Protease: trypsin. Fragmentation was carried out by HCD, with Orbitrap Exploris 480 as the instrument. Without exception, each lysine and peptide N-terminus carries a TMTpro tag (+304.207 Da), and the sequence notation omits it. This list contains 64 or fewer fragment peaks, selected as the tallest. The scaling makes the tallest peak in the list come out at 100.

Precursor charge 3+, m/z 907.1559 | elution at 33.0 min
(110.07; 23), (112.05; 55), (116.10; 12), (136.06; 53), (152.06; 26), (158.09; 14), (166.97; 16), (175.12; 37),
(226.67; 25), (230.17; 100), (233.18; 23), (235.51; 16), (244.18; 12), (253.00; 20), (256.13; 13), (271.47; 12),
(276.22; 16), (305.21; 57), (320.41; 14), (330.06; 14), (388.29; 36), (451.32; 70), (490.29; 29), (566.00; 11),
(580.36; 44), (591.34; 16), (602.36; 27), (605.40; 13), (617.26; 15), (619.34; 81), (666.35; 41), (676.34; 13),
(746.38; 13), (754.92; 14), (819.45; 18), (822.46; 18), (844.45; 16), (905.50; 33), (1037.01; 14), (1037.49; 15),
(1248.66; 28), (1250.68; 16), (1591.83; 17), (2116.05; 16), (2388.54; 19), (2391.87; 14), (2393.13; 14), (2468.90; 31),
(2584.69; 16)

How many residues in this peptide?
Peptide length = 15 residues.

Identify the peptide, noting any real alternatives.
GQEPQMKETIM[Oxidation]NQEK
Assignment confidence: 0.95
Lower-ranked matches: -

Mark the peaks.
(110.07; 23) unknown, (112.05; 55) unknown, (116.10; 12) unknown, (136.06; 53) unknown, (152.06; 26) unknown, (158.09; 14) unknown, (166.97; 16) unknown, (175.12; 37) unknown,
(226.67; 25) unknown, (230.17; 100) unknown, (233.18; 23) unknown, (235.51; 16) unknown, (244.18; 12) unknown, (253.00; 20) unknown, (256.13; 13) unknown, (271.47; 12) unknown,
(276.22; 16) unknown, (305.21; 57) tag ion, (320.41; 14) unknown, (330.06; 14) unknown, (388.29; 36) unknown, (451.32; 70) y1, (490.29; 29) b2, (566.00; 11) unknown,
(580.36; 44) y2, (591.34; 16) a3, (602.36; 27) unknown, (605.40; 13) unknown, (617.26; 15) unknown, (619.34; 81) b3, (666.35; 41) unknown, (676.34; 13) unknown,
(746.38; 13) unknown, (754.92; 14) unknown, (819.45; 18) b9^2, (822.46; 18) y4, (844.45; 16) b5, (905.50; 33) y5-CH4SO, (1037.01; 14) unknown, (1037.49; 15) unknown,
(1248.66; 28) unknown, (1250.68; 16) unknown, (1591.83; 17) unknown, (2116.05; 16) unknown, (2388.54; 19) unknown, (2391.87; 14) unknown, (2393.13; 14) unknown, (2468.90; 31) unknown,
(2584.69; 16) unknown

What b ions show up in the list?
b2, b3, b5 and b9.

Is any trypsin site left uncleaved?
Uncut after K7; total 1.